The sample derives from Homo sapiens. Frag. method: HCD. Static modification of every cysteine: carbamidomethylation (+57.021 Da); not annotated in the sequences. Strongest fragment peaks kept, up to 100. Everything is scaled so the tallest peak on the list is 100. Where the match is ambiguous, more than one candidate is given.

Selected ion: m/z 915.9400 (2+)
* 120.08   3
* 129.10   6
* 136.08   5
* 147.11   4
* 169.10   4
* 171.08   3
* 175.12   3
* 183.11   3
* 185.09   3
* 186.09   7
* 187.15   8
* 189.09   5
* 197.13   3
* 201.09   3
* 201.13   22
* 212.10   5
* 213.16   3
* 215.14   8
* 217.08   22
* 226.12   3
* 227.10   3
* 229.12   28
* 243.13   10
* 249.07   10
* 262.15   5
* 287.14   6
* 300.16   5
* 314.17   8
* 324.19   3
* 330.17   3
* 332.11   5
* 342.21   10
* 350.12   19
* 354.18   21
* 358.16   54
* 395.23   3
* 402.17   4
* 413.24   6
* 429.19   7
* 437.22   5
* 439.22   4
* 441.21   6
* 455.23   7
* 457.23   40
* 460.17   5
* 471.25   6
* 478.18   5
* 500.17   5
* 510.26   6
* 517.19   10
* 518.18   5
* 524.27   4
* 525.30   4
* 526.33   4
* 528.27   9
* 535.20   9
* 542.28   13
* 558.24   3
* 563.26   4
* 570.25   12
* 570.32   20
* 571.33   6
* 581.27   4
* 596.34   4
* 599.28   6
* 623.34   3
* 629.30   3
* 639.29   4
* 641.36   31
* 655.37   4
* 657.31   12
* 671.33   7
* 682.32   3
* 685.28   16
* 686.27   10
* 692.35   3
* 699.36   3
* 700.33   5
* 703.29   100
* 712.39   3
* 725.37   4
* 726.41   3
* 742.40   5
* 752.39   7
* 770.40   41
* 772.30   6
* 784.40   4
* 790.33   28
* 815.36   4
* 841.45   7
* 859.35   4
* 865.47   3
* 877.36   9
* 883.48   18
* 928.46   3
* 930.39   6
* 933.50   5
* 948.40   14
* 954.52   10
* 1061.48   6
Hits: {"DLEVLAEIASSPAGQTDD": "99%"}
Modifications: none | Calculated monoisotopic mass: 1829.8531 Da | Backbone bonds with an ion: 14 of 17 | Source protein: Protein VAC14 homolog (VAC14, Q08AM6) | Species: Homo sapiens | Measured neutral mass: 1829.865 Da | Residues the ladder does not order: D1-L2, P12-A13
Peak identities:
- int. PA, 169.10
- int. SP, 185.09
- int. GQ, 186.09
- int. TD-28, 189.09
- int. AE, 201.09
- a2, 201.13
- int. VL, 213.16
- int. LE-28, 215.14
- int. TD, 217.08
- int. PAG, 226.12
- b2, 229.12
- int. LE, 243.13
- y2, 249.07
- int. GQT, 287.14
- int. LAE, 314.17
- int. LEV-18, 324.19
- y3-18, 332.11
- int. LEV, 342.21
- y3, 350.12
- int. PAGQ, 354.18
- b3, 358.16
- int. GQTD, 402.17
- int. EVLA, 413.24
- b4-18, 439.22
- int. PAGQT, 455.23
- b4, 457.23
- y4-18, 460.17
- y4, 478.18
- y5-18, 517.19
- y5-17, 518.18
- y5, 535.20
- int. PAGQTD, 570.25
- b5, 570.32
- b6-18, 623.34
- b6, 641.36
- y7-18, 685.28
- y7-17, 686.27
- y7, 703.29
- a7, 742.40
- b7-18, 752.39
- b7, 770.40
- y8, 790.33
- y9-18, 859.35
- b8-18, 865.47
- y9, 877.36
- b8, 883.48
- y10-18, 930.39
- y10, 948.40
- b9, 954.52
- y11, 1061.48